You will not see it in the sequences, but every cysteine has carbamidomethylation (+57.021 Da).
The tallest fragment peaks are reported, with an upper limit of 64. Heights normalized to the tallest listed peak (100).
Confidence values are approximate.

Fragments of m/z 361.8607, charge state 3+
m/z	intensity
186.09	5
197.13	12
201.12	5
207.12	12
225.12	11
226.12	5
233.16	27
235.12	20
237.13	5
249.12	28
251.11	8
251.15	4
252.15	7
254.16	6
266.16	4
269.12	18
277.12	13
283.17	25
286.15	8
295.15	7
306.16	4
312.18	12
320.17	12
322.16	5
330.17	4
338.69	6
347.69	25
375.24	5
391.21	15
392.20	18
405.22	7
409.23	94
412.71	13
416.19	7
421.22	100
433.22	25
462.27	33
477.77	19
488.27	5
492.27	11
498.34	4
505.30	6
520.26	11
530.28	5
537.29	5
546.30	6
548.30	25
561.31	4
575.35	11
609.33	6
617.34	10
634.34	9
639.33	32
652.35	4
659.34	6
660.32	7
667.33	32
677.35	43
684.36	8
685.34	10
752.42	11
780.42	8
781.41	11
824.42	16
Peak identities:
- 312.18: y2+ +HR
- 409.23: y3+ +P
- 283.17: y4++ +R
- 347.69: y5++ +E
- 421.22: y6++ +F
- 477.77: y7++ +L
- 295.15: y2-NH3+
- 392.20: y3-NH3+
- 548.30: y4-NH3+
- 677.35: y5-NH3+
- 338.69: y5-H2O++
- 824.42: y6-NH3+
- 412.71: y6-NH3++
- 225.12: b2-H2O+
- 207.12: int. PH-CO
- 235.12: int. PH
- 249.12: int. FE-CO
- 254.16: int. RP
- 277.12: int. FE
- 286.15: int. ER
- 433.22: int. FER
- 520.26: int. ERPH
- 546.30: int. LFER
Proposed peptides: {"[Acetyl]-SLFERPHR": "99%"}
Modifications: acetylation on the N-terminus | Theoretical neutral mass: 1082.5621 Da | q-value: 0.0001 | Source protein: Uncharacterized protein (LMXM_34_5080, E9B734) | Location: 2-9 | Taxon: Leishmania mexicana | Observed mass: 1082.560 Da | Order not shown by the fragments: H7-R8

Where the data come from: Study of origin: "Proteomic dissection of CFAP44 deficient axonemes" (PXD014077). The biological source of the sample is Leishmania mexicana MHOM/GT/2001/U1103. The study asks how loss of the axonemal protein CFAP44 changes the protein composition of the Leishmania mexicana flagellar axoneme. Flagellar skeletons were purified from CFAP44 knockout promastigotes and the parental Cas9 T7 line and compared by label-free quantitative proteomics. Proteins were digested with trypsin. For these measurements the instrument was Q Exactive and fragmentation was done by HCD.